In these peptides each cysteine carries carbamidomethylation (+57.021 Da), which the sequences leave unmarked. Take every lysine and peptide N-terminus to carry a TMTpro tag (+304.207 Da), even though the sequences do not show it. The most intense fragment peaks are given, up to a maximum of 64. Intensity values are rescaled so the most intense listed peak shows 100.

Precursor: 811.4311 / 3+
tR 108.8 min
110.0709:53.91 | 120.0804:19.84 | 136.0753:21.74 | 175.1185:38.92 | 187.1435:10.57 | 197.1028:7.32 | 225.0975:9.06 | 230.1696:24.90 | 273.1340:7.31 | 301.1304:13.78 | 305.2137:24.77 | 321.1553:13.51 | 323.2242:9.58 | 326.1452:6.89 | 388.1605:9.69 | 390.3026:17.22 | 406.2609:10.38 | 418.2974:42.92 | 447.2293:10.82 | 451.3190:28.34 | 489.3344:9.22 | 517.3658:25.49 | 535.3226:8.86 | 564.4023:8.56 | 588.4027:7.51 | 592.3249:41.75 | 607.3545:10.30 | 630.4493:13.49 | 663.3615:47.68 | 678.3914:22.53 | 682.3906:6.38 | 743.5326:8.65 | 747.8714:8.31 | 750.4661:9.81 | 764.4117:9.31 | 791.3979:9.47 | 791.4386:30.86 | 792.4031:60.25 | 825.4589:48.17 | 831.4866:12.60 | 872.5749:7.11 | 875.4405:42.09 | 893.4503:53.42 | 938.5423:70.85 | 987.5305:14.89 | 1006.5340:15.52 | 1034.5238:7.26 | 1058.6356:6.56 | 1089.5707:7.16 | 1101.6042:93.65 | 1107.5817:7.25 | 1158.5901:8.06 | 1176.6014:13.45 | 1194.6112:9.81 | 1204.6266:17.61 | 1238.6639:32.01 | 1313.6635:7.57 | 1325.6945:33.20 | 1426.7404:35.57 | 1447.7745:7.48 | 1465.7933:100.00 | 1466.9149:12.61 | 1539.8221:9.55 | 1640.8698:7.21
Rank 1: TGEAETITSHYLFALGVYR
Posterior probability: 99%
Modifications: only the fixed ones; Monoisotopic mass: 2431.2708 Da; Backbone bonds with an ion: 14 of 18; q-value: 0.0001; Residues the ladder does not order: G2-E3, L15-Y18
Marked peaks:
| m/z | ion |
|---|---|
| 110.0709 | imm. H |
| 120.0804 | imm. F |
| 136.0753 | imm. Y |
| 175.1185 | y1 |
| 197.1028 | internal SH-CO |
| 225.0975 | internal SH |
| 273.1340 | internal HY-CO |
| 301.1304 | internal HY |
| 305.2137 | cleaved tag |
| 321.1553 | y2-NH3 |
| 326.1452 | internal TSH |
| 388.1605 | internal SHY |
| 406.2609 | b1 |
| 592.3249 | b3 |
| 607.3545 | y5 |
| 663.3615 | b4 |
| 678.3914 | y6 |
| 747.8714 | b11^2+ |
| 764.4117 | a5 |
| 792.4031 | b5 |
| 825.4589 | y7 |
| 875.4405 | b6-H2O |
| 893.4503 | b6 |
| 938.5423 | y8 |
| 1006.5340 | b7 |
| 1089.5707 | b8-H2O |
| 1101.6042 | y9 |
| 1107.5817 | b8 |
| 1176.6014 | b9-H2O |
| 1194.6112 | b9 |
| 1238.6639 | y10 |
| 1313.6635 | b10-H2O |
| 1325.6945 | y11 |
| 1426.7404 | y12 |
| 1539.8221 | y13 |
| 1640.8698 | y14 |

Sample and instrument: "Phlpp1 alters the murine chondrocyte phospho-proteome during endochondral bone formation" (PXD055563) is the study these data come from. Organism: Mus musculus. Sample conditions: material: chondrocytes; extract: total protein (unenriched); fraction: 11. Proteins were proteolysed with trypsin. Measured on Orbitrap Fusion Lumos.